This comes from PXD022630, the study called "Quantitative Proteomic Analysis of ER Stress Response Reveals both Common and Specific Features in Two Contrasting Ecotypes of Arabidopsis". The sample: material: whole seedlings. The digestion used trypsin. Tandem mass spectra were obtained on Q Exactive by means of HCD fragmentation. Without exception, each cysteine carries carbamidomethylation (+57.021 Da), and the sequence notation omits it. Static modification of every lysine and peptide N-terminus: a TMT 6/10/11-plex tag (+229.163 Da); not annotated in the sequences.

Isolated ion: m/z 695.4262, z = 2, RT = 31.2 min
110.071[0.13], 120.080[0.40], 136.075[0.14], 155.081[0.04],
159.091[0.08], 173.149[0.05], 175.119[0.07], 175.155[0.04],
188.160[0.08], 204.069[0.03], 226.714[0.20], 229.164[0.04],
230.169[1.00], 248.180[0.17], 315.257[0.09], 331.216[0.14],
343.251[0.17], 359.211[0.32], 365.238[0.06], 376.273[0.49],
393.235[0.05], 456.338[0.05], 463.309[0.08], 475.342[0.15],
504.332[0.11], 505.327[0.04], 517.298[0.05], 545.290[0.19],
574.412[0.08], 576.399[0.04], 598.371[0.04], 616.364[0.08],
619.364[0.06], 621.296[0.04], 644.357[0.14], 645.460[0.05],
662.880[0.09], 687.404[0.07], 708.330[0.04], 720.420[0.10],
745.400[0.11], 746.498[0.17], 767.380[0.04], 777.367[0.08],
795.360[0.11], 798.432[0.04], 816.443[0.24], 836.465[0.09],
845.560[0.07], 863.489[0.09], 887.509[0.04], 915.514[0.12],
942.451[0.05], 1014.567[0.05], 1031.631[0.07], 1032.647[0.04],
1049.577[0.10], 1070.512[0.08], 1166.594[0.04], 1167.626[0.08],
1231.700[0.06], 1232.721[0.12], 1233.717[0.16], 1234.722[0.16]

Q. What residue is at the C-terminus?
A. Lysine (K)

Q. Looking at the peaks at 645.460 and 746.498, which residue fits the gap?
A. With a residue mass of 101.048, threonine (T) matches the gap of 101.038.

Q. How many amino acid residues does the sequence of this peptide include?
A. It has 8 residues.

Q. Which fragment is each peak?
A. W immonium 159.091, intact tag 230.169, a1 331.216, b1 359.211, y5-17(2+) 365.238, y1 376.273, y2 475.342, a2 517.298, b2 545.290, y3 574.412, a3 616.364, b3 644.357, y4 645.460, b4 745.400, y5 746.498, b5-18 798.432, b5 816.443, y6 845.560, a6 887.509, b6 915.514, b7 1014.567, y7 1031.631, y7 isotope 1032.647

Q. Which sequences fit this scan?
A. EWVTAVVK
Estimated probability: 99%
Other possibilities: none found

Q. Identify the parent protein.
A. NPL4-like protein 1 (At3g63000, Q9LYC2), residues 247 to 254 (not unique: other genes encoding it, 5).